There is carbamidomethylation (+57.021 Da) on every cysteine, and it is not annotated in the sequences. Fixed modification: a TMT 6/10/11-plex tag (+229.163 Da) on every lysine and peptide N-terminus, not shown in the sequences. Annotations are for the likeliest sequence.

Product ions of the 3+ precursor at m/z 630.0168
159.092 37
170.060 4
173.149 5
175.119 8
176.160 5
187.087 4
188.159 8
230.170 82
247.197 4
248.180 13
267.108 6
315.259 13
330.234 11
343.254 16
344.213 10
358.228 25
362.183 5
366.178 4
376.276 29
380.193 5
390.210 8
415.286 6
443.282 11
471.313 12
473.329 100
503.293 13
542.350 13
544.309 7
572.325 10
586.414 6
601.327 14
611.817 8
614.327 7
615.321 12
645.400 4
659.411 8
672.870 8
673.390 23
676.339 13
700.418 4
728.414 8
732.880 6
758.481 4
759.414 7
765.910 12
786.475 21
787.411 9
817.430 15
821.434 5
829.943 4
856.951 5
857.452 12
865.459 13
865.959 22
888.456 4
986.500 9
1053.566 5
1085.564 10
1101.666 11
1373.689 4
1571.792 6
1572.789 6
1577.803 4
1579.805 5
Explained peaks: 376.276 is y1; 473.329 is y2; 659.411 is y3; 672.870 is y9 2+; 765.910 is y10 2+; 358.228 is b1; 544.309 is b2; 601.327 is b3; 787.411 is b4; 888.456 is b5; 615.321 is b8 2+; 330.234 is a1; 759.414 is a4; 159.092 is imm W; 230.170 is tag ion
Rank 1: QWGWTQGRWPK - 99%
Monoisotopic mass: 1887.0310 Da
Matched intensity: 46%
Backbone bonds with an ion: 8 of 10
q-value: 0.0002
Organism: Homo sapiens
Neutral mass: 1887.029 Da
Order not shown by the fragments: Q6-R8
Probably co-isolated: IQAMIPK (2+, m/z 629.90): 471.313 is b2; 542.350 is b3; 586.414 is y3; 673.390 is b4; 786.475 is b5

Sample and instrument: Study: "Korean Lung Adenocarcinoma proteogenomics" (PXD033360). Sample organism: Homo sapiens. Digestion protease: trypsin. Instrument: Q Exactive; fragmentation: HCD.